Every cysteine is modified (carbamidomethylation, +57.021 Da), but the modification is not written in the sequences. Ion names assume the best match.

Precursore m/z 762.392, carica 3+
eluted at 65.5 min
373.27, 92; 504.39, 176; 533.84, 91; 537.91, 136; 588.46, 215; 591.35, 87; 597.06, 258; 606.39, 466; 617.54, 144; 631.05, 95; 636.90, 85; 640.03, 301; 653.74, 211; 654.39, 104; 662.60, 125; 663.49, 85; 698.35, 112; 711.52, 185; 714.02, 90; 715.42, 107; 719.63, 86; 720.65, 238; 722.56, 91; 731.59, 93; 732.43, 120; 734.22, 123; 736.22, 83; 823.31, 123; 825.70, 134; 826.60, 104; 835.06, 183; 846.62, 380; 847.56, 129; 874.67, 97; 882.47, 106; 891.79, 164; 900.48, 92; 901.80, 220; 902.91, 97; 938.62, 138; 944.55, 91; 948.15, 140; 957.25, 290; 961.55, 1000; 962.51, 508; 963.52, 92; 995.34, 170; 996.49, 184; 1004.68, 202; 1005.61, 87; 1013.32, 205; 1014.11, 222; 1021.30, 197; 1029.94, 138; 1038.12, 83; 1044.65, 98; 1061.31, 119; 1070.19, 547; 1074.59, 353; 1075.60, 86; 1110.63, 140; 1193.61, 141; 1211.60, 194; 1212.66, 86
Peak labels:
y3 +LLK 373.27
y4 +M 504.39
y5 +I 617.54
y6 +D 732.43
y7 +N 846.62
y11++ 631.05
y13++ +NS 731.59
y17++ 995.34
b8 938.62
b13++ 720.65
b15++ +ND 835.06
b16++ +I 891.79
b17++ +M 957.25
b19++ +LL 1070.19
y7 isotope 847.56
Peptide matches:
  AKPHENFNSDSLVNDIMLLK (high)
Mods: none
Intensity explained: 26%
Cleavages seen: 10 of 19
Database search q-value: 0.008
Measured neutral mass: 2284.154 Da
Stretches of unproven order: A1-P3, H4-F7, D10-V13

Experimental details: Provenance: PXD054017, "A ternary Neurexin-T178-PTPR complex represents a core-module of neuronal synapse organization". Species in the dataset: Mus musculus and Rattus norvegicus. Experimental condition: material: brain membrane fraction; treatment: control IgG affinity purification; method: Orbitrap Elite, CID top10. Proteolysis was carried out with trypsin. The method of fragmentation was CID. Expect fragment mass errors of up to 0.5 m/z.